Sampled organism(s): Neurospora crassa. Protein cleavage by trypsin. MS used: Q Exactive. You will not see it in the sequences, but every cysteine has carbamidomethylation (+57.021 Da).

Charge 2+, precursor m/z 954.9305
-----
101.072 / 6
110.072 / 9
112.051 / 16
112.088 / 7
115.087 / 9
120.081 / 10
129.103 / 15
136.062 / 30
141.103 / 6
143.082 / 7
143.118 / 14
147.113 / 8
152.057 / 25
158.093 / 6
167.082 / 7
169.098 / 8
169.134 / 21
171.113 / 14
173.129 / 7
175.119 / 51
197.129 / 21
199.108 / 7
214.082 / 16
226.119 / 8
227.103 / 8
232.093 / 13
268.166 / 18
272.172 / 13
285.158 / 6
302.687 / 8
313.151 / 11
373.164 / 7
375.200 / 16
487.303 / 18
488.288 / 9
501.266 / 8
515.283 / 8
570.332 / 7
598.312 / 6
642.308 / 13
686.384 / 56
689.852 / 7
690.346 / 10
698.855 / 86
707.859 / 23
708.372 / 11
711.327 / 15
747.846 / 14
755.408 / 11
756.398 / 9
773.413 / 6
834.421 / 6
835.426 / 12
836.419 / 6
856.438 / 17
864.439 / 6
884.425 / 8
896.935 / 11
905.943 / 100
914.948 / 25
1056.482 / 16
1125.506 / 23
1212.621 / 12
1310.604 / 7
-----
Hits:
#1 AVEDPIRCDS[+79.9663]PTLAER (high)
PTMs: phosphorylation on S10
Chemical formula: C75H126N23O31PS
Calculated monoisotopic mass: 1907.8448 Da
Error: +0.8 ppm
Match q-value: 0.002
From protein: coproporphyrinogen oxidase (NCU01546, F5H9D4)
Location: 68-83
Taxon: Neurospora crassa
Neutral mass: 1907.846 Da
Peptide ends: one end was not made by the enzyme
Annotated peaks:
-----
101.072 / 6 = unknown
110.072 / 9 = unknown
112.051 / 16 = unknown
112.088 / 7 = immonium R-17
115.087 / 9 = unknown
120.081 / 10 = unknown
129.103 / 15 = unknown
136.062 / 30 = unknown
141.103 / 6 = unknown
143.082 / 7 = unknown
143.118 / 14 = a2
147.113 / 8 = unknown
152.057 / 25 = unknown
158.093 / 6 = y1-17
167.082 / 7 = unknown
169.098 / 8 = unknown
169.134 / 21 = unknown
171.113 / 14 = b2
173.129 / 7 = unknown
175.119 / 51 = y1
197.129 / 21 = unknown
199.108 / 7 = internal-PT
214.082 / 16 = unknown
226.119 / 8 = unknown
227.103 / 8 = unknown
232.093 / 13 = unknown
268.166 / 18 = unknown
272.172 / 13 = unknown
285.158 / 6 = unknown
302.687 / 8 = unknown
313.151 / 11 = unknown
373.164 / 7 = unknown
375.200 / 16 = y3
487.303 / 18 = unknown
488.288 / 9 = y4
501.266 / 8 = unknown
515.283 / 8 = unknown
570.332 / 7 = unknown
598.312 / 6 = unknown
642.308 / 13 = internal-PIRCD
686.384 / 56 = y6
689.852 / 7 = unknown
690.346 / 10 = unknown
698.855 / 86 = y12-98^2+
707.859 / 23 = unknown
708.372 / 11 = unknown
711.327 / 15 = unknown
747.846 / 14 = y12^2+
755.408 / 11 = y7-98
756.398 / 9 = unknown
773.413 / 6 = unknown
834.421 / 6 = unknown
835.426 / 12 = unknown
836.419 / 6 = unknown
856.438 / 17 = unknown
864.439 / 6 = unknown
884.425 / 8 = unknown
896.935 / 11 = unknown
905.943 / 100 = precursor-98^2+
914.948 / 25 = unknown
1056.482 / 16 = b9
1125.506 / 23 = b10-98
1212.621 / 12 = unknown
1310.604 / 7 = unknown
-----